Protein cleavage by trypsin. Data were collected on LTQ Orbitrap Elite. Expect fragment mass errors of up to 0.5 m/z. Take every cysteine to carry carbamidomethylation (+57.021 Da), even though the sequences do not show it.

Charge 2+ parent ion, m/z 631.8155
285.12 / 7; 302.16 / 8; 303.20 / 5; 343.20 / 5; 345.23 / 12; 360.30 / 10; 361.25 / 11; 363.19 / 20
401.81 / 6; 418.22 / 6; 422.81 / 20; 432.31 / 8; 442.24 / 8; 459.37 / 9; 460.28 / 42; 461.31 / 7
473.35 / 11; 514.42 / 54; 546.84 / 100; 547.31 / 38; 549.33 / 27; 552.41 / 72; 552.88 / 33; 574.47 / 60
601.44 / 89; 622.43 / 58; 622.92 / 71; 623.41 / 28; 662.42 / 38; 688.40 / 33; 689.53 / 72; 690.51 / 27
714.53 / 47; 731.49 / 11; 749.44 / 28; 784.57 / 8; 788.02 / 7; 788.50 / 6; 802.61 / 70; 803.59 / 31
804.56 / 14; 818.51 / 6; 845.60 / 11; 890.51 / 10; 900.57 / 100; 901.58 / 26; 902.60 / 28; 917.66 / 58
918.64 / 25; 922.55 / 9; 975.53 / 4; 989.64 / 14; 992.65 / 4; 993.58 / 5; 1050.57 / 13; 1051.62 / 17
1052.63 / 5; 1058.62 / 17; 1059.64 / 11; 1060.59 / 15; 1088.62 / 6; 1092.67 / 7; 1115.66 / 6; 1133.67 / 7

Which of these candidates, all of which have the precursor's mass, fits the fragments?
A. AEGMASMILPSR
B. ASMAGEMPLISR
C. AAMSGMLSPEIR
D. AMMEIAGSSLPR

Candidate C. Ion types: b and y; matched: 5 for A, 8 for B, 14 for C and 2 for D.

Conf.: 99%
Assigned peaks: 343.20 b4-H2O | 361.25 b4 | 418.22 b5 | 514.42 y4 | 549.33 b6 | 601.44 y5 | 622.92 precursor-H2O++ | 662.42 b7 | 714.53 y6 | 731.49 b8-H2O | 749.44 b8 | 818.51 a9 | 845.60 y7 | 902.60 y8 | 975.53 b10 | 989.64 y9 | 1060.59 a11 | 1088.62 b11